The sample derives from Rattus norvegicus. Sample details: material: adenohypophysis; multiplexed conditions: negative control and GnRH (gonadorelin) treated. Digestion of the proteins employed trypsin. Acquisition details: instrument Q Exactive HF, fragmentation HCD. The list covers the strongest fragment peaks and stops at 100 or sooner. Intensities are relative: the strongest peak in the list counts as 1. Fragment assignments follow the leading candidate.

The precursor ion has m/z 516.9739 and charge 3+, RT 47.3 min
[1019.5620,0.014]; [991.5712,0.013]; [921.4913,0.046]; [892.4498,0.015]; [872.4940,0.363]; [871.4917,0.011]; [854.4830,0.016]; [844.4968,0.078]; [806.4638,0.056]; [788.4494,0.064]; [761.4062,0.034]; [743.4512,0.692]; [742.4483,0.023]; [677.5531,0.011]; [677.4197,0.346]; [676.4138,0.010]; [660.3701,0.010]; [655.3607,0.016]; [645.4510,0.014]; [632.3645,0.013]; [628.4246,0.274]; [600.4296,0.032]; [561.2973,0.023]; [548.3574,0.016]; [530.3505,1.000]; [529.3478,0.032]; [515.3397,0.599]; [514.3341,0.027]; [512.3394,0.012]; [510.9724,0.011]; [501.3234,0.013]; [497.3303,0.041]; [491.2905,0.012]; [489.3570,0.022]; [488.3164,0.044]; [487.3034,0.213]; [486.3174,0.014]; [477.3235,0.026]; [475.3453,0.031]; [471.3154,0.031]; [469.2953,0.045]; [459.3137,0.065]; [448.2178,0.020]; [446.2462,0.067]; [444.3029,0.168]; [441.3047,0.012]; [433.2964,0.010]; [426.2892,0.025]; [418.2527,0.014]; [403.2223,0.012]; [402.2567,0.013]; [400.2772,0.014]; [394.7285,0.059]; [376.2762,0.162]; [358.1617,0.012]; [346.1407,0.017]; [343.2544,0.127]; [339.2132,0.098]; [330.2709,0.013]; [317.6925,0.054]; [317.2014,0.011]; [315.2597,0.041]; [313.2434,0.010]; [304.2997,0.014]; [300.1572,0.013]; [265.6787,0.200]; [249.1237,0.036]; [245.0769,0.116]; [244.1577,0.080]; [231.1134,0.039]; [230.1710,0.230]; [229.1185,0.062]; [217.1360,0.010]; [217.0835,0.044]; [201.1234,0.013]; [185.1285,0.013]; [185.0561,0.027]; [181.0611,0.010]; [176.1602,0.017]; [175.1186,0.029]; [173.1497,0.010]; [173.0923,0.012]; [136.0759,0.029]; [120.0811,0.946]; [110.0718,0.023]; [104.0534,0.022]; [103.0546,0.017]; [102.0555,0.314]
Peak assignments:
mz,ion
530.3505,y3
120.0811,immonium F
743.4512,b5
515.3397,b3
872.4940,b6
677.4197,y4
102.0555,immonium E
628.4246,b4
230.1710,whole tag
265.6787,y3^2
444.3029,b2
376.2762,y1
343.2544,b1
245.0769,DE internal
339.2132,y4^2
844.4968,a6
459.3137,y2
788.4494,y5-H2O
229.1185,LD internal
394.7285,y5-H2O^2
806.4638,y5
921.4913,y6
217.0835,DE-CO internal
497.3303,b3-H2O
315.2597,a1
600.4296,a4
426.2892,b2-H2O
854.4830,b6-H2O
1019.5620,b7
201.1234,LD-CO internal
991.5712,a7
300.1572,ALD internal
185.1285,AL internal
358.1617,LDE internal
512.3394,y3-H2O
441.3047,y2-H2O
173.0923,TA internal
510.9724,p-H2O^3
Proposed sequence: (tmt)-ITALDEFAT(-h2o)K(tmt) - 90%
Mods: a TMT 6/10/11-plex tag on the N-terminus, dehydration on T9 and a TMT 6/10/11-plex tag on K10 | Mass error: +2.2 ppm | Matched intensity: 83% | Cleavages seen: 9 of 9 | Residues whose order the peaks leave open: none